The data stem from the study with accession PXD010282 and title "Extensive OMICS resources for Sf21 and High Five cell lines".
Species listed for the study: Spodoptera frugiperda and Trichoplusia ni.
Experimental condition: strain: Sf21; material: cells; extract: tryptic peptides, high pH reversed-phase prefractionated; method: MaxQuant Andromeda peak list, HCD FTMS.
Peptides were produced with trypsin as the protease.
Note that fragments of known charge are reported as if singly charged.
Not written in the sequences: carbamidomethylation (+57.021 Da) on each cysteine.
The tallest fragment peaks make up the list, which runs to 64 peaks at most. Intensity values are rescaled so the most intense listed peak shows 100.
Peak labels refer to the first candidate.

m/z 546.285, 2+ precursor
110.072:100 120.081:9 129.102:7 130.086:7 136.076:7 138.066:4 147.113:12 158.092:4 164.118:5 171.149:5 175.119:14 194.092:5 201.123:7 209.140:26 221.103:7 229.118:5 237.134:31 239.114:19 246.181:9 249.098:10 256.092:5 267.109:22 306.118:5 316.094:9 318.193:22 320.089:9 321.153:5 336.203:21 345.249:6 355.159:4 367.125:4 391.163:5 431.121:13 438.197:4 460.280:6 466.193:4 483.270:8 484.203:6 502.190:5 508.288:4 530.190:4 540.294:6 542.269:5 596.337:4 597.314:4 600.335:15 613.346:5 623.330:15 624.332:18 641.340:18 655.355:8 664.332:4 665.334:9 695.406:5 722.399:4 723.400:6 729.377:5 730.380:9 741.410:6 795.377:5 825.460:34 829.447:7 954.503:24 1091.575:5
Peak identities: 175.12 y(1) +R | 508.29 y(4) +GLY | 655.36 y(5) +F | 825.46 y(7) +GI | 954.50 y(8) +E | 267.11 b(2) +HE | 321.15 b(6)²⁺ | 158.09 y(1)-NH3 | 249.10 b(2)-H2O | 306.12 b(3)-H2O | 239.11 a(2) | 110.07 Imm-H | 120.08 Imm-F | 136.08 Imm-Y
Likeliest peptide: HEGIFGLYR - 99%
Modifications: none | Formula: C51H74N14O13 | Monoisotopic mass: 1090.5560 Da | Cleavages seen: 6 of 8 | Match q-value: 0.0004 | Protein match: Calcium-binding mitochondrial carrier protein Aralar1 isoform X1 (LOC118268110, A0A9R0D309) | Position in protein: 418-426 | Neutral mass: 1090.555 Da | Order taken from the database: G3-I4, L7-Y8